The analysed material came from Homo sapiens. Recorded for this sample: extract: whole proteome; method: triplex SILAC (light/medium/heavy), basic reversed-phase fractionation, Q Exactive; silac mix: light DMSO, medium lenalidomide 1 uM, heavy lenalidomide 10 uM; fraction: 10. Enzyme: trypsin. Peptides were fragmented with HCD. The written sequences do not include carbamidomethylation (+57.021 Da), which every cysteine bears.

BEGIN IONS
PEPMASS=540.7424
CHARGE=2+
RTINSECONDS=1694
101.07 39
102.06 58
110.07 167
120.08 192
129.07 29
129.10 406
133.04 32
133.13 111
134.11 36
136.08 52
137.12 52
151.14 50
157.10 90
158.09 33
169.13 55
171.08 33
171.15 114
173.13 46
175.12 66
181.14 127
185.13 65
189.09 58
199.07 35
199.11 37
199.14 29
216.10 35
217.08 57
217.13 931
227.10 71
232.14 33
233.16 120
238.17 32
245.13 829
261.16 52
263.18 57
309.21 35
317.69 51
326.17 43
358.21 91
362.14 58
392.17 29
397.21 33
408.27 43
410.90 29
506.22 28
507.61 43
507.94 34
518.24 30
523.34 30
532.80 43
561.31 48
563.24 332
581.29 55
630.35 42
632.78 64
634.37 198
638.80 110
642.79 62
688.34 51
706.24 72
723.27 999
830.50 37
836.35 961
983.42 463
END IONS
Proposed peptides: {"PFICGNCGR": "confident"}
Elemental formula: C44H69N15O13S2; Theoretical neutral mass: 1079.4641 Da; Error: +5.7 ppm; Matched intensity: 64%; From protein: DNA-binding protein REPIN1 (REPIN1, Q9BWE0); Position in protein: 176-184; Protein's organism: Homo sapiens
Identified fragments: imm. F at 120.08, imm. C(cam) at 133.04, y1-NH3 at 158.09, y1 at 175.12, a2 at 217.13, y2 at 232.14, internal FI-CO at 233.16, b2 at 245.13, internal FI at 261.16, b3 at 358.21, y6 2+ at 362.14, y3 at 392.17, y4 at 506.22, b4 at 518.24, y5 at 563.24, y6-NH3 at 706.24, y6 at 723.27, y7 at 836.35, y8 at 983.42